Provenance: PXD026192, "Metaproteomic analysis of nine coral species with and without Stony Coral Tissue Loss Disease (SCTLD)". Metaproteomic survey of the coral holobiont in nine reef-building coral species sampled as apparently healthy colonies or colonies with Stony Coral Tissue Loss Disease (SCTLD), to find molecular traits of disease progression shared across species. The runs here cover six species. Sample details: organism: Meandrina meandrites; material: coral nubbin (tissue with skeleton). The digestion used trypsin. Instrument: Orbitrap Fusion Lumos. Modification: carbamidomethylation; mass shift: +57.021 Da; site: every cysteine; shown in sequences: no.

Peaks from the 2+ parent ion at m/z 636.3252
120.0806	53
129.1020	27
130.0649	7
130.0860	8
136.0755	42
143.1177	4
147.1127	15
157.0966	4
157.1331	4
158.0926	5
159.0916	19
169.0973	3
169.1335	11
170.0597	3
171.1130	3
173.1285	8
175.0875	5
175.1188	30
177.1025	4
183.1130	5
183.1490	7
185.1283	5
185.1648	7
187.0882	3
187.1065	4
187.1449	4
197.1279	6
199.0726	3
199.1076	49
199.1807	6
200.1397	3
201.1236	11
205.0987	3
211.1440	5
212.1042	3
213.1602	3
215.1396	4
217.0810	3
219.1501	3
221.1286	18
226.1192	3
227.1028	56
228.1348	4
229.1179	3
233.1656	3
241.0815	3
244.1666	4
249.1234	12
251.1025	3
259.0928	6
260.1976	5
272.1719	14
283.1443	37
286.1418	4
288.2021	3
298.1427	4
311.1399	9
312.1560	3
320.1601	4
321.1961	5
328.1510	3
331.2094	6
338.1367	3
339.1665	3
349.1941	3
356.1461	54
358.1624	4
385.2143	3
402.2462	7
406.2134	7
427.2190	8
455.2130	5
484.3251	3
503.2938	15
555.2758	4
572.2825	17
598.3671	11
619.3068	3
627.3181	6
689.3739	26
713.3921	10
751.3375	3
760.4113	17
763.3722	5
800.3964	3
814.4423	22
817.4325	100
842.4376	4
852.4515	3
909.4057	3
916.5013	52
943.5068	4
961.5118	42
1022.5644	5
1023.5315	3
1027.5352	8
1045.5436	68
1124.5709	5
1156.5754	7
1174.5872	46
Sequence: FYFTDNVIPR (prob. 99%)
Modifications: none; Monoisotopic mass: 1270.6346 Da; Error: +1.0 ppm; Explained intensity: 24%; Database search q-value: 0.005; Measured neutral mass: 1270.636 Da; Residues whose order the peaks leave open: V7-I8
Fragment matches:
y1+: 175.1188
y2+: 272.1719
y4+: 484.3251
y5+: 598.3671
y6+: 713.3921
y7+: 814.4423
y8+: 961.5118
y9+: 1124.5709
b2+: 311.1399
y1-NH3+: 158.0926
y8-H2O+: 943.5068
a2+: 283.1443
precursor-H2O++: 627.3181
immonium F: 120.0806
immonium Y: 136.0755